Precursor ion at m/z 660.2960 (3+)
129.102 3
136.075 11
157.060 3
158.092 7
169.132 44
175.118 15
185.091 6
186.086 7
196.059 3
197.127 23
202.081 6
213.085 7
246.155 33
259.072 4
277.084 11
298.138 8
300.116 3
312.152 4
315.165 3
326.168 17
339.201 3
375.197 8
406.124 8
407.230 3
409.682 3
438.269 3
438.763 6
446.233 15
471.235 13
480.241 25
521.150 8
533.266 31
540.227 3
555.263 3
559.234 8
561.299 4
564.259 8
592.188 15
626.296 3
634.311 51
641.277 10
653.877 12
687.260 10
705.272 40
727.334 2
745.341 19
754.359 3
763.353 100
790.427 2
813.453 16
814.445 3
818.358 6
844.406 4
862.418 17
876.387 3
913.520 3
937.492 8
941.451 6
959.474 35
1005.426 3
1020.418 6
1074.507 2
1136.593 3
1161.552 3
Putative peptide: M[Oxidation]EEDALLSDPVETSAEAR - 0.99
Modifications: oxidation on M1 | Formula: C80H131N21O35S | Calculated mass: 1977.8837 Da | Precursor error: -8.9 ppm | Matched intensity: 79%
Marked peaks: 158.092: y1-NH3, 169.132: int(PV-CO), 175.118: y1, 197.127: int(PV), 213.085: b2-CH4SO, 246.155: y2, 259.072: b2-H2O, 277.084: b2, 300.116: int(SDP), 312.152: int(DPV), 326.168: int(PVE), 375.197: y3, 406.124: b3, 446.233: y4, 471.235: y9-H2O^2+, 480.241: y9^2+, 521.150: b4, 533.266: y5, 592.188: b5, 634.311: y6, 641.277: b6-CH4SO, 687.260: b6-H2O, 705.272: b6, 745.341: y7-H2O, 754.359: b7-CH4SO, 763.353: y7, 818.358: b7, 844.406: y8-H2O, 862.418: y8, 959.474: y9, 1020.418: b9, 1074.507: y10

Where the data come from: Source species: Homo sapiens. The protein sample was treated with trypsin for digestion. Fragmentation type: HCD.